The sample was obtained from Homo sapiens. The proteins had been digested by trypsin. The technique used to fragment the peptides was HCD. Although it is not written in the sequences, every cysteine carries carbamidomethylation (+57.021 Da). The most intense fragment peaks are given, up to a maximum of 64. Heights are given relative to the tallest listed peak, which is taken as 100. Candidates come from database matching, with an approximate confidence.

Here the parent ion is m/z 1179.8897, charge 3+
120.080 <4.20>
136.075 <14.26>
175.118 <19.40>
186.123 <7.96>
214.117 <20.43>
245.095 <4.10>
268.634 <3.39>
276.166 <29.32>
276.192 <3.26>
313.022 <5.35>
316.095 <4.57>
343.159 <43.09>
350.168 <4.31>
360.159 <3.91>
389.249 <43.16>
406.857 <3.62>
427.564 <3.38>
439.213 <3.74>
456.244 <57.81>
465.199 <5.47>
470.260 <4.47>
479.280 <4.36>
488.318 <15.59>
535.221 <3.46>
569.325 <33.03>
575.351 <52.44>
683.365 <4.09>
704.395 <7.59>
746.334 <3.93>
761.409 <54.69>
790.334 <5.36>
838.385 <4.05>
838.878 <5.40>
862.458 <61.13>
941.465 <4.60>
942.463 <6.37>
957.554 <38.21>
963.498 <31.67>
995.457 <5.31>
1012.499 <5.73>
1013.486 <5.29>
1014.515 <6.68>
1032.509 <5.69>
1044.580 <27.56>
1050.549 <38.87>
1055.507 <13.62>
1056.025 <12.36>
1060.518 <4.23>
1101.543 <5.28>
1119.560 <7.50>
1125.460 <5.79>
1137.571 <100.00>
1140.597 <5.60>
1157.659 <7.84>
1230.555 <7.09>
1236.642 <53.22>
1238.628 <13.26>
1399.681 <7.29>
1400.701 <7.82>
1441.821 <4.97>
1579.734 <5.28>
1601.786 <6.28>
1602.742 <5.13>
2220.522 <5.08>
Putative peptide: NVELINEEAAM(+15.99)FDSLLMDSYVSSTTGESVITR
Assignment confidence: 65%
Competing matches: NVELINEEAAMFDSLLM(+15.99)DSYVSSTTGESVITR - 35%
The doubt is over which residue is modified.
Protein match: Importin subunit alpha-7 (KPNA6, O60684) | Residues: 52-83 | Neutral mass: 3536.647 Da
Annotation for the first candidate:
  1137.571 y11
  862.458 y8
  456.244 b4
  761.409 y7
  1236.642 y12
  575.351 y5
  389.249 y3
  343.159 b3
  1050.549 y10
  569.325 b5
  963.498 y9
  276.166 y2
  214.117 b2
  175.118 y1
  488.318 y4
  136.075 immonium Y
  186.123 a2
  704.395 y6
  1119.560 y11-H2O
  1399.681 y13
  1230.555 b11
  1014.515 y19-H2O++
  1601.786 y15
  1012.499 b9
  465.199 internal DSYV
  995.457 b9-NH3
  941.465 b8
  470.260 internal ELIN
  350.168 internal SYV
  120.080 immonium F
  683.365 b6
  360.159 internal LMD
  439.213 b4-NH3